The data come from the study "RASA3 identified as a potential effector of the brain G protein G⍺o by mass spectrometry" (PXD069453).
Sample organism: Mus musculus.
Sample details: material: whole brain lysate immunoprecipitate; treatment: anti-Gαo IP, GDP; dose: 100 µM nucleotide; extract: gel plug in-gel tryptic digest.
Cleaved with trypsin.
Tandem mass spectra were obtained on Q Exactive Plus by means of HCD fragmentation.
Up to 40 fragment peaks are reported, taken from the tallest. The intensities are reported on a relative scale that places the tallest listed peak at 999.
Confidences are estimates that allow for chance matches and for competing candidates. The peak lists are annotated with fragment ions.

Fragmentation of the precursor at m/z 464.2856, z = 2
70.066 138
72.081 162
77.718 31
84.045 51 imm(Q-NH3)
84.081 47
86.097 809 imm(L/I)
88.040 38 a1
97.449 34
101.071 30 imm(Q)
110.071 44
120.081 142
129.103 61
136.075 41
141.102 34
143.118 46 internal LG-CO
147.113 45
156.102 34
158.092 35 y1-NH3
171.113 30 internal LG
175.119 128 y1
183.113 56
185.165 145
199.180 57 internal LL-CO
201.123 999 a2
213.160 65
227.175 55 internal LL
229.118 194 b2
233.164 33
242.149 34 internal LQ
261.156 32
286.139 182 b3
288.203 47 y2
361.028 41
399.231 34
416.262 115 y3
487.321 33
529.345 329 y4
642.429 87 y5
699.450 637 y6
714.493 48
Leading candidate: DLGLLQLR
Estimated confidence: firm
PTMs: none | Chemical formula: C41H74N12O12 | Mass error: +1.9 ppm | Explained intensity: 75% | Bonds covered: 6 of 7 | Protein match: Tetratricopeptide repeat protein 39B (Ttc39b, Q8BYY4) | Protein positions: 268-275 | Taxon: Mus musculus